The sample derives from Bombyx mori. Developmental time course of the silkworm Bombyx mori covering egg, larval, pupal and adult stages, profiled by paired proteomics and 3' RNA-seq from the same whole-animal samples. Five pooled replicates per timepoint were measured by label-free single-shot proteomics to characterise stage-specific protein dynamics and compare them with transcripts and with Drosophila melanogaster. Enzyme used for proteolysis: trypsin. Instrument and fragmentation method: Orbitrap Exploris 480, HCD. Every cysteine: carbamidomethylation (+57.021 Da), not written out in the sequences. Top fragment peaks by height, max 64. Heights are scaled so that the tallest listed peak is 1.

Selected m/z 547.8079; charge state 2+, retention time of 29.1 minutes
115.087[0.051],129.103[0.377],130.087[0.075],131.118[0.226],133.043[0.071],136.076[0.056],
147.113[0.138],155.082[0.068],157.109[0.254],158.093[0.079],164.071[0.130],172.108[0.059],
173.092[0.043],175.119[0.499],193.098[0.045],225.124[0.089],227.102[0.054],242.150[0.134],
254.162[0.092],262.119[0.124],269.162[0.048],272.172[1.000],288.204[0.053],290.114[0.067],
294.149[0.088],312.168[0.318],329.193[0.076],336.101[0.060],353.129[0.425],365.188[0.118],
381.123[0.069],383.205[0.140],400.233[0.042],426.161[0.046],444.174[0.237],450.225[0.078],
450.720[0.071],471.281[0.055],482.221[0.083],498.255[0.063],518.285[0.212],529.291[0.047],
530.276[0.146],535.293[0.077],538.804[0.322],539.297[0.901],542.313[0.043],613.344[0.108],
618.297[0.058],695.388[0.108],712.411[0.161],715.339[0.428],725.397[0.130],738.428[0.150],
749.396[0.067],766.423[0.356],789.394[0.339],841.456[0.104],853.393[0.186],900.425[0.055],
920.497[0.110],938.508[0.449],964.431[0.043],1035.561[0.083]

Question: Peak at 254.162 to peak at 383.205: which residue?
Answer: The difference is 129.043, which corresponds to glutamate (E), residue mass 129.043.

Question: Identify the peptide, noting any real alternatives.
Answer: RPEVAAAAPGR
Reliability: almost certain, 99%
Close rivals: none found

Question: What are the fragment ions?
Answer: 175.12 y1; 329.19 y3; 400.23 y4; 613.34 y7; 712.41 y8; 841.46 y9; 938.51 y10; 254.16 b2; 383.21 b3; 695.39 b7; 766.42 b8; 920.50 b10; 157.11 y1-18; 158.09 y1-17; 312.17 y3-17; 749.40 b8-17; 738.43 a8; 538.80 prec-18^2; 539.30 prec-17^2; 242.15 int VAA

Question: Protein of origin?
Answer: Galactokinase (A0A8R2C679), residues 31 to 41; it is shared, with other genes numbering 1.

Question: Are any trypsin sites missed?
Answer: It has none.

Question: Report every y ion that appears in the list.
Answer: y1, y3, y4, y7, y8, y9 and y10.

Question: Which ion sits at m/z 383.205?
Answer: What appears at m/z 383.205 is b3, namely the first 3 residues (RPE), charge 1+.